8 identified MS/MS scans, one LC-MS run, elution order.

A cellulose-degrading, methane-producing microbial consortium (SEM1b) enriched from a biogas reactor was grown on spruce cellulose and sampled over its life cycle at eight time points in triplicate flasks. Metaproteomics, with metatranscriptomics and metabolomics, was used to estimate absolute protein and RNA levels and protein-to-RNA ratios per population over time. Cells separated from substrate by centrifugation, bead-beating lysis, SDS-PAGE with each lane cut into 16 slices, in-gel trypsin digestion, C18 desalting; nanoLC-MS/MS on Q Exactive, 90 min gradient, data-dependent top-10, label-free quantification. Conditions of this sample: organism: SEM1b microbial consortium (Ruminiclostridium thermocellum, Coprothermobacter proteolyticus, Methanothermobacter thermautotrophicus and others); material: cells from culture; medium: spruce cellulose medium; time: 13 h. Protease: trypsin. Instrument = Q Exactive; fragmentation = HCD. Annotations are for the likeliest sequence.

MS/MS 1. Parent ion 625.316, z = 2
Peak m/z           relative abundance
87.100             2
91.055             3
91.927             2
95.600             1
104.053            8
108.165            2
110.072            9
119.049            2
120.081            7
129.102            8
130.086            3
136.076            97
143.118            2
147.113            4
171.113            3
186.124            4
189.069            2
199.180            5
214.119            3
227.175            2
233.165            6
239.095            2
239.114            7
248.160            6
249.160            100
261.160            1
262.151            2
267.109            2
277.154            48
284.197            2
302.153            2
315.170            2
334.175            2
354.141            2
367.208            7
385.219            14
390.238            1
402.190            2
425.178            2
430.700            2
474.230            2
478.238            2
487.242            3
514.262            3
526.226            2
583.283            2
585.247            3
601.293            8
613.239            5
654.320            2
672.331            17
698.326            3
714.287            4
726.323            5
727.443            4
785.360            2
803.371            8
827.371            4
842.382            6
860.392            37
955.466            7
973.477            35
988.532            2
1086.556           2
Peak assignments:
* 104.05 = imm. M
* 110.07 = imm. H
* 129.10 = y1-H2O+
* 130.09 = y1-NH3+
* 136.08 = imm. Y
* 143.12 = internal-LG-CO
* 147.11 = y1+
* 171.11 = internal-LG
* 189.07 = internal-GM
* 199.18 = internal-LL-CO
* 227.18 = internal-LL
* 239.11 = internal-HT
* 248.16 = y2+
* 249.16 = a2+
* 267.11 = internal-EH
* 277.15 = b2+
* 284.20 = internal-LLG
* 302.15 = internal-LGM
* 354.14 = internal-SEH
* 367.21 = y3-H2O+
* 385.22 = y3+
* 390.24 = b3+
* 402.19 = y7++
* 425.18 = internal-ASEH
* 430.70 = y8++
* 478.24 = y9-H2O++
* 487.24 = y9++
* 514.26 = y4+
* 583.28 = y5-H2O+
* 601.29 = y5+
* 654.32 = y6-H2O+
* 672.33 = y6+
* 785.36 = y7-H2O+
* 803.37 = y7+
* 842.38 = y8-H2O+
* 860.39 = y8+
* 955.47 = y9-H2O+
* 973.48 = y9+
* 1086.56 = y10+
Sequence: YLLGMASEHTK 0.99

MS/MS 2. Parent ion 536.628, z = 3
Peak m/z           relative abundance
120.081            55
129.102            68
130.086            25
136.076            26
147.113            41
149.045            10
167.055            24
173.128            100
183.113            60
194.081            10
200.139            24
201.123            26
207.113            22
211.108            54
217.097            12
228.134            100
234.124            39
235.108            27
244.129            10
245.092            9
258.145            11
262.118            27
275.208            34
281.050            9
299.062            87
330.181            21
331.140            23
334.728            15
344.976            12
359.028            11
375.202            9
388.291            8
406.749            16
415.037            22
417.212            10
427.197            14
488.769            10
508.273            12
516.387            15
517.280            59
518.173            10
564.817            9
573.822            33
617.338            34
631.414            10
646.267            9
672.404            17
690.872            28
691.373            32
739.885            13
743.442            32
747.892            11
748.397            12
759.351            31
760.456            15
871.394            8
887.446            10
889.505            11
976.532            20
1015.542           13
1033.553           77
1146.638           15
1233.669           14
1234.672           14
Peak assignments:
* 120.08 = imm. F
* 129.10 = y1-H2O+
* 130.09 = y1-NH3+
* 147.11 = y1+
* 173.13 = internal-SI-CO
* 183.11 = internal-SI-H2O
* 200.14 = a2+
* 201.12 = internal-SI
* 207.11 = internal-FS-CO
* 211.11 = b2-NH3+
* 217.10 = internal-FS-H2O
* 228.13 = b2+
* 234.12 = internal-NF-CO
* 235.11 = internal-FS
* 244.13 = internal-DK
* 258.15 = internal-SIG
* 262.12 = internal-NF
* 275.21 = y2+
* 375.20 = b3+
* 388.29 = y3+
* 488.77 = y8++
* 508.27 = y9-H2O++
* 516.39 = y4+
* 517.28 = y9++
* 564.82 = y10-H2O++
* 573.82 = y10++
* 617.34 = y11++
* 631.41 = y5+
* 690.87 = y12++
* 691.37 = y12++ iso1
* 747.89 = y13++
* 748.40 = y13++ iso1
* 760.46 = y6+
* 889.51 = y7+
* 976.53 = y8+
* 1015.54 = y9-H2O+
* 1033.55 = y9+
* 1146.64 = y10+
* 1233.67 = y11+
* 1234.67 = y11+ iso1
Sequence: LNFSIGSEEDKIKK 0.99

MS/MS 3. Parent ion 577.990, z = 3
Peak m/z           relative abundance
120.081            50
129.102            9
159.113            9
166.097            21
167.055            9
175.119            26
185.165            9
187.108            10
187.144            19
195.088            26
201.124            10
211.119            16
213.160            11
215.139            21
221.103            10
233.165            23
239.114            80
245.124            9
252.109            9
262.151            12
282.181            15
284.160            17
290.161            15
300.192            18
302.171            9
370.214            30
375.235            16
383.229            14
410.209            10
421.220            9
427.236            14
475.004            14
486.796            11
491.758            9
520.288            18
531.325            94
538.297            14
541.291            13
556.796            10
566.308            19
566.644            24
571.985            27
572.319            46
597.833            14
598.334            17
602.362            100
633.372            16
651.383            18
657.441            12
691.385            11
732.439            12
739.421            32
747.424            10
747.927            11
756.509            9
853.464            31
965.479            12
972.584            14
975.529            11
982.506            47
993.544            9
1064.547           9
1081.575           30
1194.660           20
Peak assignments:
* 159.11 = internal-SV-CO
* 175.12 = y1+
* 185.17 = internal-VL-CO
* 187.11 = internal-SV
* 187.14 = internal-TL-CO
* 201.12 = internal-LS
* 211.12 = a2+
* 213.16 = internal-VL
* 215.14 = internal-TL
* 221.10 = b2-H2O+
* 239.11 = b2+
* 245.12 = y2-NH3+
* 252.11 = internal-NH
* 262.15 = y2+
* 282.18 = internal-LSV-H2O
* 284.16 = internal-TLS-H2O
* 300.19 = internal-LSV
* 302.17 = internal-TLS
* 370.21 = y7++
* 375.24 = y3+
* 421.22 = b4-H2O+
* 427.24 = y8++
* 491.76 = y9++
* 520.29 = b5-H2O+
* 531.33 = y5+
* 538.30 = b5+
* 541.29 = y10++
* 556.80 = b10-H2O++
* 571.99 = prec-H2O+++
* 572.32 = prec-H2O+++ iso1
* 597.83 = y11++
* 598.33 = y11++ iso1
* 602.36 = y6+
* 633.37 = b6-H2O+
* 651.38 = b6+
* 732.44 = b7-H2O+
* 739.42 = y7+
* 747.42 = y14++
* 747.93 = y14++ iso1
* 853.46 = y8+
* 965.48 = y9-NH3+
* 975.53 = b9-H2O+
* 982.51 = y9+
* 993.54 = b9+
* 1064.55 = y10-NH3+
* 1081.58 = y10+
* 1194.66 = y11+
Sequence: HTLSVLVENHAGVLSR 0.99

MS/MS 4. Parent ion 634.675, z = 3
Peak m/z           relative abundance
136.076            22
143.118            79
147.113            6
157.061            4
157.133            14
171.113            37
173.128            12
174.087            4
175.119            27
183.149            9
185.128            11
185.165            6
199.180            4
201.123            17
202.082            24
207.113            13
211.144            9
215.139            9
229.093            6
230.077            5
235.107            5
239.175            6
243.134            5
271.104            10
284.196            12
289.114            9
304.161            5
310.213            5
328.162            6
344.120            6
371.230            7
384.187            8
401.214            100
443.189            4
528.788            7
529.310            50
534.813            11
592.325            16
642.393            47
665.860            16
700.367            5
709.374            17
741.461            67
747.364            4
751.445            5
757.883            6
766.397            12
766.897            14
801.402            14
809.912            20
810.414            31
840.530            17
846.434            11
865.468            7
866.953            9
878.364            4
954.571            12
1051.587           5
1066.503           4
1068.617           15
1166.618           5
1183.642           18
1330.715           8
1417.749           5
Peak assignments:
* 143.12 = a2+
* 171.11 = b2+
* 173.13 = internal-IS-CO
* 174.09 = internal-SN-CO
* 175.12 = y1+
* 201.12 = internal-IS
* 202.08 = internal-SN
* 207.11 = internal-SF-CO
* 229.09 = internal-NN
* 230.08 = internal-DN
* 235.11 = internal-SF
* 271.10 = internal-SNS-H2O
* 284.20 = b3+
* 289.11 = internal-SNS
* 304.16 = y2+
* 328.16 = internal-NNV
* 344.12 = internal-DNN
* 371.23 = b4+
* 384.19 = y3-NH3+
* 401.21 = y3+
* 443.19 = internal-DNNV
* 529.31 = y4+
* 534.81 = y9++
* 592.33 = y10++
* 642.39 = y5+
* 665.86 = y11++
* 700.37 = y12-H2O++
* 709.37 = y12++
* 741.46 = y6+
* 757.88 = y13-NH3++
* 766.40 = y13++
* 766.90 = y13++ iso1
* 801.40 = y14-NH3++
* 809.91 = y14++
* 810.41 = y14++ iso1
* 840.53 = y7+
* 954.57 = y8+
* 1051.59 = y9-NH3+
* 1068.62 = y9+
* 1166.62 = y10-NH3+
* 1183.64 = y10+
* 1330.72 = y11+
* 1417.75 = y12+
Sequence: GIISNSFDNNVVIKPER 0.99

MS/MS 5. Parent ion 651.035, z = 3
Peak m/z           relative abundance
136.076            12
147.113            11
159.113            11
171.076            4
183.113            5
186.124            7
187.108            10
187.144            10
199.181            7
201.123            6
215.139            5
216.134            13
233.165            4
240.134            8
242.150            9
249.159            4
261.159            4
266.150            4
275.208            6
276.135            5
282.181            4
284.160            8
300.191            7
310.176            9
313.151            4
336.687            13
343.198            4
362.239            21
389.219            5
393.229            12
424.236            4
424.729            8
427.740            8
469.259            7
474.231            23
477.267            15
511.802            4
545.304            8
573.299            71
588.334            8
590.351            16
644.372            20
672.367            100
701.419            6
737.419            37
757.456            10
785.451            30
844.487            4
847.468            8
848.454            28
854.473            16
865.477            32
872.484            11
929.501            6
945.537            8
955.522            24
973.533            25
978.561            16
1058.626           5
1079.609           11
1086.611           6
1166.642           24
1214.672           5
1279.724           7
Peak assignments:
* 147.11 = y1+
* 183.11 = internal-LS-H2O
* 187.14 = internal-TI-CO
* 201.12 = internal-LS
* 215.14 = internal-TI
* 216.13 = internal-SK
* 233.17 = internal-FL-CO
* 242.15 = internal-IQ
* 261.16 = internal-FL
* 275.21 = y2+
* 276.14 = internal-QF
* 282.18 = internal-VLS-H2O
* 300.19 = internal-VLS
* 336.69 = b6++
* 343.20 = internal-TIQ
* 362.24 = y3+
* 389.22 = internal-IQF
* 393.23 = b7++
* 424.24 = y7-H2O++
* 424.73 = y7-NH3++
* 427.74 = b8-H2O++
* 474.23 = b4+
* 477.27 = y4+
* 545.30 = a5+
* 573.30 = b5+
* 590.35 = y5+
* 644.37 = a6+
* 672.37 = b6+
* 737.42 = y6+
* 757.46 = a7+
* 785.45 = b7+
* 844.49 = a8+
* 847.47 = y15++
* 848.45 = y7-NH3+
* 854.47 = b8-H2O+
* 865.48 = y7+
* 872.48 = b8+
* 945.54 = a9+
* 955.52 = b9-H2O+
* 973.53 = b9+
* 978.56 = y8+
* 1058.63 = a10+
* 1079.61 = y9+
* 1086.61 = b10+
* 1166.64 = y10+
* 1214.67 = b11+
* 1279.72 = y11+
Sequence: RTSEVVLSTIQFLDSKK 0.99

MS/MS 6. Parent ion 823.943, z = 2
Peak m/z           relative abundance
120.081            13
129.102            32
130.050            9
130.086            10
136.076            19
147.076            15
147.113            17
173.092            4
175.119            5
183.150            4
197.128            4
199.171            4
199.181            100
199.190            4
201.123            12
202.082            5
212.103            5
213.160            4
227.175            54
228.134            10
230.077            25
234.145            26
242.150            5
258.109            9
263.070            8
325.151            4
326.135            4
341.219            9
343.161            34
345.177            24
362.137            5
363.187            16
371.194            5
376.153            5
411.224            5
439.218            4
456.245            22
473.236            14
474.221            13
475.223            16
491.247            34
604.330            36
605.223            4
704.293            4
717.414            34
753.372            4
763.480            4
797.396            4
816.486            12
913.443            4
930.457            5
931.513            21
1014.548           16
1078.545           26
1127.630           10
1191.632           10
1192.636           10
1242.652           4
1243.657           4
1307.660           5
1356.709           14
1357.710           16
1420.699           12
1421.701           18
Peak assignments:
* 129.10 = y1-H2O+
* 130.09 = y1-NH3+
* 147.11 = y1+
* 199.18 = a2+
* 202.08 = internal-ND-CO
* 213.16 = internal-VL
* 227.18 = b2+
* 228.13 = internal-IN
* 230.08 = internal-ND
* 234.15 = y2+
* 242.15 = internal-LQ
* 258.11 = internal-QE
* 263.07 = internal-M[Oxidation]D
* 341.22 = b3+
* 343.16 = internal-IND
* 345.18 = y3-H2O+
* 362.14 = internal-M[Oxidation]DV
* 363.19 = y3+
* 371.19 = internal-LQE
* 376.15 = internal-DLM[Oxidation]
* 439.22 = b4-NH3+
* 456.25 = b4+
* 473.24 = y4-H2O+
* 474.22 = y4-NH3+
* 475.22 = internal-LM[Oxidation]DV
* 491.25 = y4+
* 604.33 = y5+
* 717.41 = y6+
* 816.49 = y7+
* 930.46 = b8+
* 931.51 = y8+
* 1014.55 = y9-CH4SO+
* 1078.55 = y9+
* 1127.63 = y10-CH4SO+
* 1191.63 = y10+
* 1192.64 = y10+ iso1
* 1242.65 = y11-CH4SO+
* 1243.66 = y11-CH4SO+ iso1
* 1356.71 = y12-CH4SO+
* 1357.71 = y12-CH4SO+ iso1
* 1420.70 = y12+
* 1421.70 = y12+ iso1
Sequence: LINDLM[Oxidation]DVLLQESK 0.90

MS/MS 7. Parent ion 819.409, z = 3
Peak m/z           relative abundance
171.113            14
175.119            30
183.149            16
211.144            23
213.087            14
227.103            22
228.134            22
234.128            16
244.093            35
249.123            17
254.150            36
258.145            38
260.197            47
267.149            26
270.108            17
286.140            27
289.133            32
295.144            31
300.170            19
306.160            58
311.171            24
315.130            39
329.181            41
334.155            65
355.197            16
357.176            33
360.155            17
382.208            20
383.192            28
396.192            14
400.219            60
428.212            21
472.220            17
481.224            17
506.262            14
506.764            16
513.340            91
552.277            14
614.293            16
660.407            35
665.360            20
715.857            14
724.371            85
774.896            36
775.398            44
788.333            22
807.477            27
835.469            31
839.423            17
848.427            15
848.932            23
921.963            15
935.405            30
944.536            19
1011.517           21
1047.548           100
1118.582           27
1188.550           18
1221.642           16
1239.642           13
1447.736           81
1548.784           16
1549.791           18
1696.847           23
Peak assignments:
* 244.09 = internal-ADG
* 254.15 = internal-PGV
* 260.20 = y2+
* 286.14 = internal-DGI
* 315.13 = b4+
* 357.18 = internal-ADGI
* 396.19 = internal-FFT
* 400.22 = a5+
* 428.21 = b5+
* 472.22 = internal-DGIW
* 481.22 = internal-WFF
* 513.34 = y5+
* 614.29 = b6+
* 660.41 = y6+
* 715.86 = y12-NH3++
* 724.37 = y12++
* 774.90 = y13++
* 775.40 = y13++ iso1
* 788.33 = internal-PEYNHF
* 807.48 = y7+
* 839.42 = y14-H2O++
* 848.43 = y14++
* 848.93 = y14++ iso1
* 921.96 = y15++
* 944.54 = y8+
* 1221.64 = y10+
* 1447.74 = y12+
* 1548.78 = y13+
* 1549.79 = y13+ iso1
Sequence: AADGIWFFTPEYNHFFPGVLK 0.99

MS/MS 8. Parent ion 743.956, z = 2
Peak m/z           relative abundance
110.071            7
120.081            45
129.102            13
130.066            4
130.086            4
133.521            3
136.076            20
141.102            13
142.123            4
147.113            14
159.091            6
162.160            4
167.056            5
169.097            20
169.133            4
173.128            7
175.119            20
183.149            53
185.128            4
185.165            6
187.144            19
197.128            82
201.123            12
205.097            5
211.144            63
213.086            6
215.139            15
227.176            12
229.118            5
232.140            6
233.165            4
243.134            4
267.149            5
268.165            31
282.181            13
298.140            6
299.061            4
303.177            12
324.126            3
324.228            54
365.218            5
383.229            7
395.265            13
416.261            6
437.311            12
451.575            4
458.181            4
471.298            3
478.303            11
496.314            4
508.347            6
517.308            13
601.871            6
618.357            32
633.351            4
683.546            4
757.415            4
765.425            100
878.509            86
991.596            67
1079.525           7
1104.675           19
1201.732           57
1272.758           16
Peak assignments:
* 120.08 = imm. F
* 141.10 = internal-AP-CO
* 169.10 = internal-AP
* 175.12 = y1+
* 183.15 = internal-PL-CO
* 185.13 = internal-LA
* 187.14 = a2+
* 197.13 = b2-H2O+
* 211.14 = internal-PL
* 215.14 = b2+
* 227.18 = internal-LL
* 232.14 = y2+
* 268.17 = b3-H2O+
* 282.18 = internal-APL
* 303.18 = y3+
* 324.23 = internal-PLL
* 365.22 = b4-H2O+
* 383.23 = b4+
* 395.27 = internal-APLL
* 416.26 = y4+
* 437.31 = internal-PLLI
* 478.30 = b5-H2O+
* 496.31 = b5+
* 517.31 = y5+
* 618.36 = y6+
* 765.43 = y7+
* 878.51 = y8+
* 991.60 = y9+
* 1104.68 = y10+
* 1201.73 = y11+
* 1272.76 = y12+
Sequence: LTAPLLIFTTLAGR 0.99